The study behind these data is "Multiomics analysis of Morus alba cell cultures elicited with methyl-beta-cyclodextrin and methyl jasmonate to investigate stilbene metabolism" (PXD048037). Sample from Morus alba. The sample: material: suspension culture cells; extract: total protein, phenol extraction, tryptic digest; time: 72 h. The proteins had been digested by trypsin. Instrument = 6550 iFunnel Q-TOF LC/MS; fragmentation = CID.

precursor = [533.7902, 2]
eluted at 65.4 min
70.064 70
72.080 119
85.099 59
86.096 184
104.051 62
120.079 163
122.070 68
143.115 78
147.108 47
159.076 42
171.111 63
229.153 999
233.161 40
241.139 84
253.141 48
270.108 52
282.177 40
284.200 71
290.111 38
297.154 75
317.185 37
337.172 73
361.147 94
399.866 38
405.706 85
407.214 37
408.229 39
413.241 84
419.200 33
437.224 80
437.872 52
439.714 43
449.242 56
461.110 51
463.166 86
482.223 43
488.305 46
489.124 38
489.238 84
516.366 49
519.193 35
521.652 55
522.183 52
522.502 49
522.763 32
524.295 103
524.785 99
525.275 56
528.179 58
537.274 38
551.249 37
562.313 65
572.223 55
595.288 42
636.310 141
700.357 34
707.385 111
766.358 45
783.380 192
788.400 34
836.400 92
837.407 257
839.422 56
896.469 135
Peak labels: 86.096 (immonium L/I), 120.079 (immonium F), 143.115 (a2+), 171.111 (b2+), 284.200 (b3+), 408.229 (internal LFF), 489.238 (y4+), 524.785 (precursor-H2O++), 525.275 (precursor-NH3++), 537.274 (internal LFFE), 636.310 (y5+), 707.385 (b6+), 766.358 (y6-NH3+), 783.380 (y6+), 896.469 (y7+)
Top candidate: GILFFEGQR, 99%
Mods: none
Calculated mass: 1065.5607 Da
Error: +4.8 ppm
Explained intensity: 28%
Cleavages seen: 5 of 8
Measured neutral mass: 1065.566 Da
Stretches of unproven order: G1-I2, G7-R9